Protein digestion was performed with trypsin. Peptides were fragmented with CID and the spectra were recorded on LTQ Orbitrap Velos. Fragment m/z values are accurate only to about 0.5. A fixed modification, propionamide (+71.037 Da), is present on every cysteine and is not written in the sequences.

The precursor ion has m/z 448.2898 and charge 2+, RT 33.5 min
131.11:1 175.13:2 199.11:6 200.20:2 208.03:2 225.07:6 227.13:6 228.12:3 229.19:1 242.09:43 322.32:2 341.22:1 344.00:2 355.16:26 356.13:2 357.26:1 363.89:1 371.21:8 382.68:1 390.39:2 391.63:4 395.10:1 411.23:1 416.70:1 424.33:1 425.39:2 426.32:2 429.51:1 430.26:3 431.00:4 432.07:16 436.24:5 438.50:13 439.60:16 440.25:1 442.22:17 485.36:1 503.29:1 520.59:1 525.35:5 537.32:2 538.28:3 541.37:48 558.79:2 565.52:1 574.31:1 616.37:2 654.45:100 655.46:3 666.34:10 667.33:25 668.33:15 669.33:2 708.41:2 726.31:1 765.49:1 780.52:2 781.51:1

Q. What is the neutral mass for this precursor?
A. 894.565 Da, which is the difference m/z − 1.00728 multiplied by 2.

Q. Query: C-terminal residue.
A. That is arginine (R).

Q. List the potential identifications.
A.
  LQIVAPVR 0.99

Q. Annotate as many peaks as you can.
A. y3+ at 371.21, y4+ at 442.22, y5+ at 541.37, y6+ at 654.45, y7++ at 391.63, b2+ at 242.09, b3+ at 355.16, b5+ at 525.35, b2-NH3+ at 225.07, b4-H2O+ at 436.24, a4+ at 426.32, b3+ isotope at 356.13, y6+ isotope at 655.46